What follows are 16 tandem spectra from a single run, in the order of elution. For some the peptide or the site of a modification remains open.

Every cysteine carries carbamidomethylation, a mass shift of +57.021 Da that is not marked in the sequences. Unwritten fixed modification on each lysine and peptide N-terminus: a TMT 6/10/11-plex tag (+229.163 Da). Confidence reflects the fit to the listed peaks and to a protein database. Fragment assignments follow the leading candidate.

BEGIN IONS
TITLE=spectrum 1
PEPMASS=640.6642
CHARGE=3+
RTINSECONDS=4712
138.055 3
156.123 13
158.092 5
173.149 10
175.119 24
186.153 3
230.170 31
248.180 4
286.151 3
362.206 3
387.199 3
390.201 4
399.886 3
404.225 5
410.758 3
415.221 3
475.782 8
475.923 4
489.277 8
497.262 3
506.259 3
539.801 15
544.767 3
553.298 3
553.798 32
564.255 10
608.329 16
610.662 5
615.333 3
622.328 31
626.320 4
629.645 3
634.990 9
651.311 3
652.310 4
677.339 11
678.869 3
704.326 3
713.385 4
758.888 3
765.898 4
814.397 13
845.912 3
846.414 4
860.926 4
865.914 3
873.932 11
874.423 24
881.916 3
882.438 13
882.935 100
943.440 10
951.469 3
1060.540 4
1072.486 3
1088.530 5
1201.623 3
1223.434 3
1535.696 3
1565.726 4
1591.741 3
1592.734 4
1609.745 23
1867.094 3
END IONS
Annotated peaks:
175.12 y1
404.23 y3
564.26 y4
677.34 y5
814.40 y6
943.44 y7
1072.49 y8
765.90 y10++
390.20 b1
489.28 b4++
553.80 b5++
622.33 b6++
678.87 b7++
758.89 b8++
158.09 y1-NH3
286.15 y2-NH3
387.20 y3-NH3
362.21 a1
634.99 precursor-NH3+++
230.17 whole tag
Shortlist:
- CTKEEHLCTQR [very high, 99%]
PTMs: only the fixed ones; Theoretical neutral mass: 1918.9759 Da; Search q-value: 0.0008; Source protein: Isoform 2 of Tropomyosin alpha-3 chain (TPM3, P06753-2)

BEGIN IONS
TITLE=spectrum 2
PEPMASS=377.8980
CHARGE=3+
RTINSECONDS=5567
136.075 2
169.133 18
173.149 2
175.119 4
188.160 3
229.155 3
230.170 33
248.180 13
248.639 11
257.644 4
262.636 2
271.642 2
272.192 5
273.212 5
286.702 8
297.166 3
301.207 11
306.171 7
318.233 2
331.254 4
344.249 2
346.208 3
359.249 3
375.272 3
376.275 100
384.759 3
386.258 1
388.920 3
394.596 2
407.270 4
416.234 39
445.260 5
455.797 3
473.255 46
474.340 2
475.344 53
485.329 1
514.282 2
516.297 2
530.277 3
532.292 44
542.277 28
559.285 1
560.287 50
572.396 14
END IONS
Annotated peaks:
376.28 y1
475.34 y2
572.40 y3
286.70 y3++
301.21 b1
416.23 b2
473.26 b3
560.29 b4
359.25 y1-NH3
542.28 b4-H2O
273.21 a1
445.26 a3
532.29 a4
230.17 whole tag
Shortlist:
- ADGSPVK [very high, 99%]
PTMs: only the fixed ones; Theoretical neutral mass: 1130.6701 Da; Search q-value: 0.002

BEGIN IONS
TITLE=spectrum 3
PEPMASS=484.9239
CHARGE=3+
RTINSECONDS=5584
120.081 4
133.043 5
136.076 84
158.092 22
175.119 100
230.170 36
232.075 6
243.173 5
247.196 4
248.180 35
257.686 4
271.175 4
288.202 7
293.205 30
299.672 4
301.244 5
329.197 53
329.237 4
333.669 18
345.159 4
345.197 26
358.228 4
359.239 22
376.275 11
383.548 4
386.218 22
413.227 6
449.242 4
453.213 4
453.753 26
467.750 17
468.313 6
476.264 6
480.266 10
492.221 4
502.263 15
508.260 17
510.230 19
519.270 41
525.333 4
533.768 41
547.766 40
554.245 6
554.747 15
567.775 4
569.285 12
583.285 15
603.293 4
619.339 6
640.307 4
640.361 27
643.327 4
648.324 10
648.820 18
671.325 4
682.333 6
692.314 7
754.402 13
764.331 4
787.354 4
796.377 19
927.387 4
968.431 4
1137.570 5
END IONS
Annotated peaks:
175.12 y1
288.20 y2
359.24 y3
519.27 y4
682.33 y5
796.38 y6
968.43 y8
329.24 b1
243.17 b2++
329.20 b4++
386.22 b5++
467.75 b6++
547.77 b7++
583.29 b8++
158.09 y1-NH3
271.18 y2-NH3
468.31 b2-NH3
525.33 b3-NH3
640.36 b4-NH3
754.40 b5-NH3
301.24 a1
232.08 internal CA
345.16 internal CAL
133.04 imm(C(cam))
136.08 imm(Y)
230.17 whole tag
Shortlist:
- VRGDNYCALR [very high, 99%]
PTMs: only the fixed ones; Theoretical neutral mass: 1451.7506 Da; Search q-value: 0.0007; Source protein: Ubiquitin thioesterase otulin (OTULIN, Q96BN8)

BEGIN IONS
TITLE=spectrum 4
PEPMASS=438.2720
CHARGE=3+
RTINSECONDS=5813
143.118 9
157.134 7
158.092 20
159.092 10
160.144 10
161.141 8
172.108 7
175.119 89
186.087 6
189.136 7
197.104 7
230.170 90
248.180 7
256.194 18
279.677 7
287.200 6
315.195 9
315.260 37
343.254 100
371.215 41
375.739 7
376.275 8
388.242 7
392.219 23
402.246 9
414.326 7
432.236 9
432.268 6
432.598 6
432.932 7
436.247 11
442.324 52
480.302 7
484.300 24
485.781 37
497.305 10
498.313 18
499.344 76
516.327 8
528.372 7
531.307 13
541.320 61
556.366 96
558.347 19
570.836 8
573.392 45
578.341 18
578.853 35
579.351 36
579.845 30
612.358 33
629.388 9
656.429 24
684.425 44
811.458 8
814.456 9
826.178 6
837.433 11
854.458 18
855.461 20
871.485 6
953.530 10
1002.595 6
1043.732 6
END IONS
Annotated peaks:
175.12 y1
388.24 y3
558.35 y5
279.68 y5++
629.39 y6
315.20 y6++
814.46 y8
871.49 y9
436.25 y9++
485.78 y10++
343.25 b1
442.32 b2
499.34 b3
556.37 b4
684.43 b5
158.09 y1-NH3
371.22 y3-NH3
484.30 y4-NH3
541.32 y5-NH3
612.36 y6-NH3
854.46 y9-NH3
953.53 y10-NH3
315.26 a1
414.33 a2
528.37 a4
656.43 a5
432.27 precursor-H2O+++
432.60 precursor-NH3+++
186.09 internal GQ
230.17 whole tag
432.93 precursor-NH3+++ isotope
855.46 y9-NH3 isotope
Shortlist:
- LVGGQAGLGRR [very high, 99%]
PTMs: only the fixed ones; Theoretical neutral mass: 1311.7938 Da; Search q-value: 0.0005; Source protein: EMILIN-1 (EMILIN1, Q9Y6C2)

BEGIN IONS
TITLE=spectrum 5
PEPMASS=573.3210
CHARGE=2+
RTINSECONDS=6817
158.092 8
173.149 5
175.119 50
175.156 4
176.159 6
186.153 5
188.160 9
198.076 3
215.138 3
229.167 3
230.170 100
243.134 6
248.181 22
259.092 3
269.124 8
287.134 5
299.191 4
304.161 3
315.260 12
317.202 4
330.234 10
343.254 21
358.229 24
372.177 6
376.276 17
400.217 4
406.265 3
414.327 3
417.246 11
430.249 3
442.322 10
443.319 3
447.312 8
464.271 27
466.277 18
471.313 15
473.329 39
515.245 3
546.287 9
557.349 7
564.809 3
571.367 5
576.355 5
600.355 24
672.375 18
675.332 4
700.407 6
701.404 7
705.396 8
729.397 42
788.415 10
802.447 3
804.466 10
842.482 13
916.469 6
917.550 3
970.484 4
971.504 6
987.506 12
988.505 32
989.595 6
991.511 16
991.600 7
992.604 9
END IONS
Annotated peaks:
175.12 y1
304.16 y2
417.25 y3
546.29 y4
675.33 y5
788.42 y6
358.23 b1
471.31 b2
600.36 b3
729.40 b4
842.48 b5
158.09 y1-NH3
287.13 y2-NH3
400.22 y3-NH3
330.23 a1
443.32 a2
701.40 a4
564.81 precursor-NH3++
372.18 internal LEE
230.17 whole tag
Shortlist:
- QLEELER [moderate, 70%]
- QIEEIER [very low, 25%]
I/L variants: identical fragment masses.

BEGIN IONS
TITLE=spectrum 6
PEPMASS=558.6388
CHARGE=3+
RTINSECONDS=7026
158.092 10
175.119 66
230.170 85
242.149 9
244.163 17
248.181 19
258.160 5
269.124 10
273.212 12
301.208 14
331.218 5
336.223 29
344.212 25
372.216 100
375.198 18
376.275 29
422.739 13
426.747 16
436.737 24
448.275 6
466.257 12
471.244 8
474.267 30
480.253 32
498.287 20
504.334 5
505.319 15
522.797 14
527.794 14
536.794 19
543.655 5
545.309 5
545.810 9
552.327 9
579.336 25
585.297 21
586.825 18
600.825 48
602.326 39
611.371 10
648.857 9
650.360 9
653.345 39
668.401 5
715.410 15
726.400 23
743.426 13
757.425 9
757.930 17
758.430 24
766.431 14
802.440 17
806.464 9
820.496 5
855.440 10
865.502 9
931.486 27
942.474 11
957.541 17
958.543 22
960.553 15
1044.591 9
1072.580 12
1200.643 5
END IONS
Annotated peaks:
175.12 y1
375.20 y3
474.27 y4
602.33 y5
715.41 y6
802.44 y7
931.49 y8
258.16 b2++
743.43 b4
372.22 b4++
436.74 b5++
480.25 b6++
1072.58 b7
536.79 b7++
1200.64 b8
600.83 b8++
650.36 b9++
158.09 y1-NH3
585.30 y5-NH3
498.29 b2-NH3
611.37 b3-NH3
726.40 b4-NH3
855.44 b5-NH3
942.47 b6-NH3
471.24 b6-H2O++
527.79 b7-H2O++
1044.59 a7
242.15 internal LQ
230.17 whole tag
Shortlist:
- RELDESLQVAER [very high, 99%]
PTMs: only the fixed ones; Theoretical neutral mass: 1672.8947 Da; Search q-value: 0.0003; Source protein: Clusterin (CLU, P10909)
Probable co-eluting peptide: NPPDIVVQPGHIR [z=3] - y5 579.34, b4 653.35, b5 766.43, y7 806.46, b6 865.50

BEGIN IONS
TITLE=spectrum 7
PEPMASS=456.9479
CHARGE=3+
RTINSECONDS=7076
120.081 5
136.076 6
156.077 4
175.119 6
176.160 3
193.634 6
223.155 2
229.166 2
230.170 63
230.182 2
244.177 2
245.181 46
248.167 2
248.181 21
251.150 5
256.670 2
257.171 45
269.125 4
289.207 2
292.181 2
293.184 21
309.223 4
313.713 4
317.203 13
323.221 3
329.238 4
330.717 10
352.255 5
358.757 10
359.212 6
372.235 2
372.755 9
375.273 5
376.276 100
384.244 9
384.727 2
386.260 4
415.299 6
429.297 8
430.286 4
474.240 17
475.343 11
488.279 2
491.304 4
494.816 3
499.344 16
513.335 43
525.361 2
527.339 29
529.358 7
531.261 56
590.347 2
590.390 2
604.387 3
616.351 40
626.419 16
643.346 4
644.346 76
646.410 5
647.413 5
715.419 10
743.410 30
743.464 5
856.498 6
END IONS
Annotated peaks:
376.28 y1
513.34 y2
257.17 y2++
626.42 y3
313.71 y3++
359.21 b1
474.24 b2
531.26 b3
644.35 b4
743.41 b5
856.50 b6
488.28 b7-H2O++
616.35 a4
715.42 a5
223.16 internal LH-CO
251.15 internal LH
230.17 whole tag
Shortlist:
- EDGLVLHK [very high, 99%]
PTMs: only the fixed ones; Theoretical neutral mass: 1367.8178 Da; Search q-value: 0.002; Source protein: tRNA dimethylallyltransferase (TRIT1, Q9H3H1)

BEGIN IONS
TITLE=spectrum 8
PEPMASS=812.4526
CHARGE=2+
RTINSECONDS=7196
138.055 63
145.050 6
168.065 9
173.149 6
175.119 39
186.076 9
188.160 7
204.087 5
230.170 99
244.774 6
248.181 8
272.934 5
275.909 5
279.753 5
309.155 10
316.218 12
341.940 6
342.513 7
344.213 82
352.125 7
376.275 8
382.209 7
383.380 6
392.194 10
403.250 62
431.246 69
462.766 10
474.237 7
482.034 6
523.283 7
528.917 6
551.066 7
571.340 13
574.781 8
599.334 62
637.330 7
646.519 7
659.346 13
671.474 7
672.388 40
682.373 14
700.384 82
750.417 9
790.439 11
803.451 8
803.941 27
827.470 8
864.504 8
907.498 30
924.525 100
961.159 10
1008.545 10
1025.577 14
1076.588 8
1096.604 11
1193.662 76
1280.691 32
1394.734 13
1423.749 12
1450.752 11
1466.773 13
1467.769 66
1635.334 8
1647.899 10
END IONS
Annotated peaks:
175.12 y1
827.47 y7
924.53 y8
462.77 y8++
1025.58 y9
1096.60 y10
1193.66 y11
1280.69 y12
344.21 b1
431.25 b2
599.33 b4
700.38 b5
1008.55 b8
907.50 y8-NH3
682.37 b5-H2O
316.22 a1
403.25 a2
571.34 a4
672.39 a5
803.45 precursor-H2O++
803.94 precursor-NH3++
309.16 internal PPN
523.28 internal PPNTL
637.33 internal PPNTLN
230.17 whole tag
Shortlist:
- NSPATPPNTLNLR [very high, 99%]
PTMs: only the fixed ones; Theoretical neutral mass: 1622.8943 Da; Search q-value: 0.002; Source protein: Amyloid beta precursor protein binding family B member 2 (APBB2, Q92870)

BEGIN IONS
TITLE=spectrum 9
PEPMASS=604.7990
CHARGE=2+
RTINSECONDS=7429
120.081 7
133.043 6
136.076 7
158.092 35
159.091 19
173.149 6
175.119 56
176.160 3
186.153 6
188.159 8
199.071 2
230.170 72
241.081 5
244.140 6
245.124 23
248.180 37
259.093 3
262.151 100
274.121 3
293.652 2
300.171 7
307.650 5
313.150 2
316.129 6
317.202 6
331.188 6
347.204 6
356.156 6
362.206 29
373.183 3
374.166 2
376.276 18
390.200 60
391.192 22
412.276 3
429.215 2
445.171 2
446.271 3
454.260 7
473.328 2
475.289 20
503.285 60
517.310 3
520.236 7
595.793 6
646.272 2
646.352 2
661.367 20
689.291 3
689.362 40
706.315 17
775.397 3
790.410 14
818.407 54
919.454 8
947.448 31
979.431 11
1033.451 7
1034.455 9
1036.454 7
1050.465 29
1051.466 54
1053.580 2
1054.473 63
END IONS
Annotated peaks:
175.12 y1
262.15 y2
391.19 y3
520.24 y4
706.32 y5
390.20 b1
503.29 b2
689.36 b3
818.41 b4
947.45 b5
158.09 y1-NH3
244.14 y2-H2O
245.12 y2-NH3
373.18 y3-H2O
374.17 y3-NH3
689.29 y5-NH3
362.21 a1
475.29 a2
661.37 a3
790.41 a4
919.45 a5
595.79 precursor-H2O++
241.08 internal EE-H2O
259.09 internal EE
300.17 internal LW
316.13 internal WE
429.22 internal LWE
445.17 internal WEE
133.04 imm(C(cam))
159.09 imm(W)
230.17 whole tag
Shortlist:
- CLWEESR [very high, 99%]
PTMs: only the fixed ones; Theoretical neutral mass: 1207.5858 Da; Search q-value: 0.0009; Source protein: Signal transducer and activator of transcription 3 (STAT3, P40763)

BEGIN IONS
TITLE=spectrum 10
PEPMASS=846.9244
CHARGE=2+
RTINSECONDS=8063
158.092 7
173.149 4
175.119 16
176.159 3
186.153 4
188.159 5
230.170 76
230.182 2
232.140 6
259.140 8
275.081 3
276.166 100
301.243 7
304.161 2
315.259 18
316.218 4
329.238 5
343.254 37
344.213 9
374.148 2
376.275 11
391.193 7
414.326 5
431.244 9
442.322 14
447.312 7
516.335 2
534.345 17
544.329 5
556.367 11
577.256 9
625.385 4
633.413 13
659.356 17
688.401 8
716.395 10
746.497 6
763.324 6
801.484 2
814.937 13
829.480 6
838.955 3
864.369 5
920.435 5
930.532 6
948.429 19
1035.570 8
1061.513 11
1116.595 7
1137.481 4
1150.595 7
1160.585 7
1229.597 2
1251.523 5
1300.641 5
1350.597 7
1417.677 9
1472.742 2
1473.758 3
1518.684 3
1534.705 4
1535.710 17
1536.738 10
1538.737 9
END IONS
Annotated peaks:
175.12 y1
276.17 y2
391.19 y3
577.26 y5
763.32 y7
864.37 y8
1137.48 y10
1251.52 y11
1350.60 y12
343.25 b1
442.32 b2
556.37 b3
716.40 b4
829.48 b5
930.53 b6
1116.60 b8
1417.68 b11
158.09 y1-NH3
259.14 y2-NH3
315.26 a1
414.33 a2
688.40 a4
801.48 a5
275.08 internal NC
374.15 internal VNC
230.17 whole tag
Shortlist:
- LVNCLTGEGEDTR [very high, 99%]
PTMs: only the fixed ones; Theoretical neutral mass: 1691.8351 Da; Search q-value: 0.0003; Source protein: Calcium and integrin-binding protein 1 (CIB1, Q99828)
Probable co-eluting peptide: NSLDCEIVSAK [z=2] - y1 376.28, b2 431.24, y2 447.31, y3 534.35, b3 544.33, y4 633.41, b4 659.36, y5 746.50, b6 948.43, y7 1035.57, b7 1061.51, y8 1150.60, b8 1160.59

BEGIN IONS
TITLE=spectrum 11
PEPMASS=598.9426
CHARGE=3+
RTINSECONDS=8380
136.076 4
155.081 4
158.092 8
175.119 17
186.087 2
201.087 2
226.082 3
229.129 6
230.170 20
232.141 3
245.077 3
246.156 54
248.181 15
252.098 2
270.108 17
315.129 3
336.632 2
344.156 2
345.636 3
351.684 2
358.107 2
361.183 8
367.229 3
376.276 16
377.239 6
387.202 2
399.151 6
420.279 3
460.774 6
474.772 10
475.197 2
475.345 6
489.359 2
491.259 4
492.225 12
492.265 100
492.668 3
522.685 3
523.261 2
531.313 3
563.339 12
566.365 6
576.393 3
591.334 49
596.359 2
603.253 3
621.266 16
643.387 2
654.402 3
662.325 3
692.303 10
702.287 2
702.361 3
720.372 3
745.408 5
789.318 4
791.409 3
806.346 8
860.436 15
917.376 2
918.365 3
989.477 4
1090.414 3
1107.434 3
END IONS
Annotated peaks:
175.12 y1
246.16 y2
361.18 y3
492.23 y4
621.27 y5
692.30 y6
806.35 y7
1107.43 y10
377.24 b1
492.27 b2
591.33 b3
745.41 b5
860.44 b6
989.48 b7
158.09 y1-NH3
229.13 y2-NH3
344.16 y3-NH3
475.20 y4-NH3
603.25 y5-H2O
789.32 y7-NH3
917.38 y8-H2O
918.37 y8-NH3
1090.41 y10-NH3
563.34 a3
155.08 internal PG
186.09 internal NA
201.09 internal AE
245.08 internal DE
270.11 internal PGD
315.13 internal ENA
399.15 internal PGDE
230.17 whole tag
Shortlist:
- FDVPGDENAEMDAR [very high, 99%]
PTMs: only the fixed ones; Theoretical neutral mass: 1793.8093 Da; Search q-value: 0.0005; Source protein: Ras GTPase-activating-like protein IQGAP1 (IQGAP1, P46940)

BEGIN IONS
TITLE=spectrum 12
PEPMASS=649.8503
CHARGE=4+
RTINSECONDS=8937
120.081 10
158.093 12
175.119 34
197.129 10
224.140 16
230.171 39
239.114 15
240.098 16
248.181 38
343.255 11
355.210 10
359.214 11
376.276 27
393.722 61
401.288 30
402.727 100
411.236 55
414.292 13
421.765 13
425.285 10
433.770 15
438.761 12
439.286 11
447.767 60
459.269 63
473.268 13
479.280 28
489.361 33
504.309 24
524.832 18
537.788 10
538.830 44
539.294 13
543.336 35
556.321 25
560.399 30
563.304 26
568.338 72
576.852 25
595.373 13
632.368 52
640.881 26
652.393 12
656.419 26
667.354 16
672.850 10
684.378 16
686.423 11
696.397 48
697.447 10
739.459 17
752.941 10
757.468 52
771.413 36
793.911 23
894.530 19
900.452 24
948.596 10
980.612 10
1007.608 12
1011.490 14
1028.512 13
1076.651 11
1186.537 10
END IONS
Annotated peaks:
175.12 y1
343.26 b1
414.29 b2
543.34 b3
656.42 b4
757.47 b5
894.53 b6
447.77 b6++
1007.61 b7
504.31 b7++
568.34 b8++
632.37 b9++
696.40 b10++
752.94 b11++
158.09 y1-NH3
556.32 y5-CH4SO
684.38 y6-CH4SO
771.41 y7-CH4SO
900.45 y8-CH4SO
1028.51 y9-CH4SO
739.46 b5-H2O
438.76 b6-H2O++
230.17 whole tag
Shortlist:
- IAEITHLQQQLQESQQM(ox)LGR [very high, 99%]
PTMs: oxidation on M17; Theoretical neutral mass: 2595.3642 Da; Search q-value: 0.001; Source protein: Intersectin-1 (ITSN1, Q15811)

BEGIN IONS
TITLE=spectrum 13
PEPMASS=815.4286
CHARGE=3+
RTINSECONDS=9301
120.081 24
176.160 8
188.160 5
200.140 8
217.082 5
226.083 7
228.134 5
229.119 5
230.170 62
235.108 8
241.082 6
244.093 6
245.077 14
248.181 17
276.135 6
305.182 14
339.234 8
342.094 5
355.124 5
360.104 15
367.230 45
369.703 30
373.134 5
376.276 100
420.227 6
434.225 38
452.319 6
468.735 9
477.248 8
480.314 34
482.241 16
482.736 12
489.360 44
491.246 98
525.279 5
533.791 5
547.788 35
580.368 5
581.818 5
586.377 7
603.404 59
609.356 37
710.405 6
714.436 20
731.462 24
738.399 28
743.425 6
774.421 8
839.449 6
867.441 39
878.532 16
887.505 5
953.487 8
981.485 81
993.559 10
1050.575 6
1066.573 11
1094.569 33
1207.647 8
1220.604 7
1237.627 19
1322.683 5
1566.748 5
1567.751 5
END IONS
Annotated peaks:
376.28 y1
489.36 y2
603.40 y3
731.46 y4
878.53 y5
993.56 y6
1237.63 y8
367.23 b1
480.31 b2
609.36 b3
305.18 b3++
738.40 b4
369.70 b4++
867.44 b5
434.23 b5++
981.49 b6
491.25 b6++
1094.57 b7
547.79 b7++
1207.65 b8
1322.68 b9
1566.75 b11
586.38 y3-NH3
714.44 y4-NH3
1220.60 y8-NH3
482.24 b6-H2O++
482.74 b6-NH3++
339.23 a1
452.32 a2
710.41 a4
839.45 a5
953.49 a6
1066.57 a7
200.14 internal NL-CO
217.08 internal DE-CO
226.08 internal EN-H2O
228.13 internal NL
229.12 internal ID
244.09 internal EN
245.08 internal DE
276.14 internal FQ
342.09 internal DED-H2O
355.12 internal EEN-H2O
360.10 internal DED
373.13 internal EEN
120.08 imm(F)
230.17 whole tag
1567.75 b11 isotope
Shortlist:
- HIEEENLIDEDFQNLK [very high, 99%]
PTMs: only the fixed ones; Theoretical neutral mass: 2443.2637 Da; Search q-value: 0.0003; Source protein: Mucin-13 (MUC13, Q9H3R2)

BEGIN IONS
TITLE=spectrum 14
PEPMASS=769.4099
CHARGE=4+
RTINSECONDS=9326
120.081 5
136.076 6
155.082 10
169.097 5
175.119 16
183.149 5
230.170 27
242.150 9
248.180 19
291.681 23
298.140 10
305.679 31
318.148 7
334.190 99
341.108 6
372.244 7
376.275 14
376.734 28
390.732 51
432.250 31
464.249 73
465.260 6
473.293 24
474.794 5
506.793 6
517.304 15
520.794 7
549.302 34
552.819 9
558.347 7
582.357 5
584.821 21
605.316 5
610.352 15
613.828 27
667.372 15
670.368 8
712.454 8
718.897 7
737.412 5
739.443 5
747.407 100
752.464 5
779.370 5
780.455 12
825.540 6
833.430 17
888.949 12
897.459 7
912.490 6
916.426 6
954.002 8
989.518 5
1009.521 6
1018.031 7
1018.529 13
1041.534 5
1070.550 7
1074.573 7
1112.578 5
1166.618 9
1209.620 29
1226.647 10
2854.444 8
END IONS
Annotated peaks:
175.12 y1
558.35 y4
465.26 y7++
1226.65 y10
613.83 y10++
670.37 y11++
718.90 y12++
747.41 y13++
833.43 y15++
897.46 y16++
954.00 y17++
989.52 y18++
1018.03 y19++
1074.57 y20++
372.24 b2
473.29 b3
610.35 b4
305.68 b4++
667.37 b5
334.19 b5++
780.46 b6
390.73 b6++
464.25 b7++
520.79 b8++
549.30 b9++
584.82 b10++
912.49 y7-NH3
1041.53 y8-NH3
1112.58 y9-NH3
1209.62 y10-NH3
605.32 y10-NH3++
888.95 y16-NH3++
1009.52 y19-NH3++
582.36 a4
752.46 a6
155.08 internal GP
169.10 internal PA
242.15 internal LQ
298.14 internal PAE
318.15 internal GLM(ox)
230.17 whole tag
1018.53 y19++ isotope
Shortlist:
- AATHGLM(ox)LGALQGDGPLPAELEELRNR [very high, 99%]
PTMs: oxidation on M7; Theoretical neutral mass: 3073.6182 Da; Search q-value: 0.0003; Source protein: RUS family member 1 (RUSF1, Q96GQ5)

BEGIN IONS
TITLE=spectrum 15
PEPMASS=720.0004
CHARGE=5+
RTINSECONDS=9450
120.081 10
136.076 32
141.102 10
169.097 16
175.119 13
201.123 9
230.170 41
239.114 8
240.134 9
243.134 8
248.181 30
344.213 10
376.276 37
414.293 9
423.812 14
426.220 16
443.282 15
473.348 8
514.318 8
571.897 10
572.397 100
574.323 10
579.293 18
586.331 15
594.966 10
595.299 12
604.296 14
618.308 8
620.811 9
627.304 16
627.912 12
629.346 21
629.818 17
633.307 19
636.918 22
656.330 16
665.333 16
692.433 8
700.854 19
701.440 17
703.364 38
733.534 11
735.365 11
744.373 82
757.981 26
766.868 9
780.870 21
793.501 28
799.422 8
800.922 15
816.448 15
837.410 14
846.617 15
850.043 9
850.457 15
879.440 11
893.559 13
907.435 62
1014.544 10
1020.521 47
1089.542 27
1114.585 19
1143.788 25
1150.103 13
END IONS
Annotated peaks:
376.28 y1
733.53 y2
846.62 y3
423.81 y3++
473.35 y4++
1143.79 y6
572.40 y6++
636.92 y7++
701.44 y8++
757.98 y9++
793.50 y10++
850.04 y11++
893.56 y12++
344.21 b1
443.28 b2
514.32 b3
629.35 b4
744.37 b5
907.44 b6
1020.52 b7
579.29 b8++
629.82 b9++
665.33 b10++
700.85 b11++
780.87 b12++
837.41 b13++
604.30 b14+++
633.31 b15+++
627.91 y7-H2O++
692.43 y8-H2O++
620.81 b9-H2O++
656.33 b10-H2O++
1089.54 b18-NH3++
879.44 a6
201.12 internal SL
239.11 internal HT
243.13 internal LE
136.08 imm(Y)
230.17 whole tag
Shortlist:
- NVADDYIHTAACLHSLALEEPTVIKK [very high, 99%]
PTMs: only the fixed ones; Theoretical neutral mass: 3594.9688 Da; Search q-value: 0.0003; Source protein: Sorting nexin-5 (SNX5, Q9Y5X3)

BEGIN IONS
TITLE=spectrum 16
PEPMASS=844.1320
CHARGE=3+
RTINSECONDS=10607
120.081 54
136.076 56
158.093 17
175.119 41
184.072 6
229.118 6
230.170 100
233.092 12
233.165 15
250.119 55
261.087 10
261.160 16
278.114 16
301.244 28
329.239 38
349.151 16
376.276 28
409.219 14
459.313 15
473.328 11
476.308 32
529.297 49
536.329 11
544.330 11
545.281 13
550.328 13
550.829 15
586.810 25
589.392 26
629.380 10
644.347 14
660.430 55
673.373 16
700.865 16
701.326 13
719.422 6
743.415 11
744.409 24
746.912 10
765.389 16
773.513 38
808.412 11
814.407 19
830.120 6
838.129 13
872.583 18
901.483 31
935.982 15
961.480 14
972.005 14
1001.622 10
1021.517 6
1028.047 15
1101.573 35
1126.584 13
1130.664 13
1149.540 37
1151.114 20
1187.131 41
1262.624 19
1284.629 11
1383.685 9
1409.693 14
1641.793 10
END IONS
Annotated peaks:
175.12 y1
545.28 y6
644.35 y7
743.42 y8
901.48 y10
529.30 y11++
586.81 y12++
700.87 y14++
765.39 y15++
935.98 y18++
1028.05 y20++
1101.57 y21++
329.24 b1
476.31 b2
589.39 b3
660.43 b4
773.51 b5
872.58 b6
1001.62 b7
1130.66 b8
158.09 y1-NH3
1284.63 y13-NH3
1641.79 y16-NH3
301.24 a1
838.13 precursor-H2O+++
229.12 internal VE
233.17 internal FL-CO
261.16 internal FL
120.08 imm(F)
230.17 whole tag
Shortlist:
- VFLALVEEVEDRGTVVAQGGGR [very high, 99%]
PTMs: only the fixed ones; Theoretical neutral mass: 2529.3754 Da; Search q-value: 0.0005; Source protein: Protein unc-45 homolog A (UNC45A, Q9H3U1)

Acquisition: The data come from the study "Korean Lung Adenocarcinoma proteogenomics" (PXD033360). The origin of the sample is Homo sapiens. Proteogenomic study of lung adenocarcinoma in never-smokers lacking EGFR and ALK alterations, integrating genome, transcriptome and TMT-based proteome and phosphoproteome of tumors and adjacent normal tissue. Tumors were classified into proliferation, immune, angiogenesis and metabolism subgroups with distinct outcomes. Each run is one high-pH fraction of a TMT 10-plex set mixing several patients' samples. Recorded for this sample: material: lung tissue; clinical group: never-smoker lung adenocarcinoma without EGFR or ALK alteration; extract: tryptic peptides, high-pH reversed-phase fraction, global proteome; fraction: 12. Digestion: trypsin. How were the spectra acquired? On Q Exactive, using HCD.